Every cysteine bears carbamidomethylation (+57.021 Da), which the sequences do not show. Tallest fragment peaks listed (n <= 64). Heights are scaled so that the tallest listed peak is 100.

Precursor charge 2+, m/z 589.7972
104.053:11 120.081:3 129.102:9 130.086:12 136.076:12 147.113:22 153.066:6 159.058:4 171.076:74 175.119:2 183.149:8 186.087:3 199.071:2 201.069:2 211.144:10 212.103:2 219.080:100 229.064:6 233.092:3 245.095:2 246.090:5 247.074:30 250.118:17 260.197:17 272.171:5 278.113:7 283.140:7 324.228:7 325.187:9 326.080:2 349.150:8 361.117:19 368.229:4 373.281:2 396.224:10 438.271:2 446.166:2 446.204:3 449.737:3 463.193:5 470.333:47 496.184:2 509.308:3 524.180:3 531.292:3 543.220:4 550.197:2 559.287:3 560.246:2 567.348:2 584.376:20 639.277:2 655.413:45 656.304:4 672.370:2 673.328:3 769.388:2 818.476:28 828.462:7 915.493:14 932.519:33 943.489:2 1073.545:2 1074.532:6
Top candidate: DMNYANPIIK (0.99)
Modified residues: none
Calculated monoisotopic mass: 1177.5801 Da
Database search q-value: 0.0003
Protein match: Complement C5 (C5, P06684)
Species: Mus musculus
Precursor neutral mass: 1177.580 Da
Assignments: 104.053 -> immonium M, 129.102 -> y_1-H2O, 130.086 -> y_1-NH3, 136.076 -> immonium Y, 147.113 -> y_1, 183.149 -> internal PI-CO, 186.087 -> internal AN, 211.144 -> internal PI, 212.103 -> internal NP, 219.080 -> a_2, 229.064 -> b_2-H2O, 246.090 -> internal MN, 247.074 -> b_2, 250.118 -> internal NY-CO, 260.197 -> y_2, 278.113 -> internal NY, 283.140 -> internal ANP, 324.228 -> internal PII, 325.187 -> internal NPI, 349.150 -> internal NYA, 361.117 -> b_3, 373.281 -> y_3, 396.224 -> internal ANPI, 438.271 -> internal NPII, 446.204 -> internal YANP, 463.193 -> internal NYAN, 470.333 -> y_4, 496.184 -> a_4, 524.180 -> b_4, 567.348 -> y_5-NH3, 584.376 -> y_5, 655.413 -> y_6, 818.476 -> y_7, 915.493 -> y_8-NH3, 932.519 -> y_8

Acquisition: The sample material stems from Mus musculus. Sample conditions: material: blood plasma. Digestion was done with trypsin. Which fragmentation method? HCD.